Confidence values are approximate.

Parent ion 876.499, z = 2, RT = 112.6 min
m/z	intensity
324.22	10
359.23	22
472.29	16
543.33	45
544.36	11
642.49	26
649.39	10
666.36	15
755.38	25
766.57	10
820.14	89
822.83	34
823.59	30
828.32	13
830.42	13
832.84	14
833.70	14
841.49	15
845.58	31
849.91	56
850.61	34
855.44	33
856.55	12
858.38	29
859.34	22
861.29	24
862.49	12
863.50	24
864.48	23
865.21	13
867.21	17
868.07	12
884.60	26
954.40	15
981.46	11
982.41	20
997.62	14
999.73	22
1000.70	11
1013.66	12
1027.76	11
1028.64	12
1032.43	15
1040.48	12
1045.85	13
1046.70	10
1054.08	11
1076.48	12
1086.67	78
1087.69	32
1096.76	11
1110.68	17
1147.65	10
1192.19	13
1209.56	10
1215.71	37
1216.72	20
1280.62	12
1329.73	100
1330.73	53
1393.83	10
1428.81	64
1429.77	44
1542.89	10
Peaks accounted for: y3 (359.23), y4 (472.29), y5 (543.33), y6 (642.49), y8 (884.60), y9 (999.73), y10 (1086.67), y11 (1215.71), y12 (1329.73), y13 (1428.81), y15++ (820.14), b3 (324.22), b6 (666.36), b9 (997.62), b10 (1110.68), b11 (1209.56), b12 (1280.62), b13 (1393.83), b6-NH3 (649.39), y5 isotope (544.36), y9 isotope (1000.70), y10 isotope (1087.69), y11 isotope (1216.72), y12 isotope (1330.73), y13 isotope (1429.77)
ID: LPIVNESDELVAIIAR (almost certain)
Chemical formula: C78H134N20O25
Bonds covered: 12 of 15
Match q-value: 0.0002
Protein: Inosine-5'-monophosphate dehydrogenase 2 (Impdh2, E9PU28)
Neutral mass: 1750.983 Da

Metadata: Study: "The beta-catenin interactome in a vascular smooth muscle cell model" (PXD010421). Sample from Rattus norvegicus. Sample conditions: strain: A10 (ATCC CRL-1476); material: aortic vascular smooth muscle cells; medium: high glucose DMEM with 10% fetal bovine serum; treatment: rabbit serum control pull-down; extract: immunoprecipitate eluate. Proteins were subjected to digestion with trypsin. The measurements used LTQ Orbitrap Elite as the mass spectrometer and CID for fragmentation. Fragment tolerance: 0.5 m/z.